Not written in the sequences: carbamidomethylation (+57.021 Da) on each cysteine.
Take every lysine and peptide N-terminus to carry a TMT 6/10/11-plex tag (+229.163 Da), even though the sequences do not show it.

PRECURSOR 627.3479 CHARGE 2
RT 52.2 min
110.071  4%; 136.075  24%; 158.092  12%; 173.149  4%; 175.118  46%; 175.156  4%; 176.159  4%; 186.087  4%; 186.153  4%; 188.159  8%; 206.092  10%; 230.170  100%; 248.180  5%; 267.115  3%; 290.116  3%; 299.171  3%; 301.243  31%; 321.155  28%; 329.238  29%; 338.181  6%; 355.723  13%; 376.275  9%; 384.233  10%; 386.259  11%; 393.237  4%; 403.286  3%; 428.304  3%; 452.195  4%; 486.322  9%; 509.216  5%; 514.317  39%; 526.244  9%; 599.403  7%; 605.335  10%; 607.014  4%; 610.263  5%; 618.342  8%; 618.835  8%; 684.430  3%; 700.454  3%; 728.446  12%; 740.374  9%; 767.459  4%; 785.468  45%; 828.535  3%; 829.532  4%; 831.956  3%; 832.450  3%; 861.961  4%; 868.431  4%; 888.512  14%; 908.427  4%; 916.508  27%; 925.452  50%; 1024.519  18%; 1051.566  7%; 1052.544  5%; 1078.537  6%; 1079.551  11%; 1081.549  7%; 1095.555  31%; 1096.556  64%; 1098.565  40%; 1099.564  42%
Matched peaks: 175.118 -> y1, 338.181 -> y2, 526.244 -> y4, 740.374 -> y6, 868.431 -> y7, 925.452 -> y8, 329.238 -> b1, 386.259 -> b2, 514.317 -> b3, 728.446 -> b5, 785.468 -> b6, 916.508 -> b7, 158.092 -> y1-NH3, 321.155 -> y2-NH3, 452.195 -> y3-NH3, 509.216 -> y4-NH3, 610.263 -> y5-NH3, 908.427 -> y8-NH3, 767.459 -> b6-H2O, 301.243 -> a1, 486.322 -> a3, 700.454 -> a5, 888.512 -> a7, 618.342 -> prec-H2O++, 618.835 -> prec-NH3++, 186.087 -> int GQ, 290.116 -> int TGM, 299.171 -> int GQL, 136.075 -> Y immonium, 230.170 -> tag ion
Top candidate: VGQLTGMYR, confident
Modified residues: only the fixed ones
Formula: C52[13C]4H93N14[15N]O15S
Bond coverage: 7 of 8
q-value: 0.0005
Precursor neutral mass: 1252.681 Da
Order taken from the database: L4-T5

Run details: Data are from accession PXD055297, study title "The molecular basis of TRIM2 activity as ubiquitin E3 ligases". Organisms in this study: Homo sapiens and Mus musculus. The study identifies ubiquitination substrates of the E3 ligase TRIM2 with ubiquitin-specific proximity labelling and TMT proteomics in transfected HEK293-T cells, maps TMEM106B ubiquitination sites and interactors, and profiles the full proteome of wild type versus TRIM2/TRIM3 double knockout mouse stem cell-derived neurons. Sample details: method: TMT isobaric labelling, high pH reversed-phase fractionation, nanoLC-MS/MS DDA; fraction: fraction 3. The sample was digested using trypsin. The fragments were produced by HCD.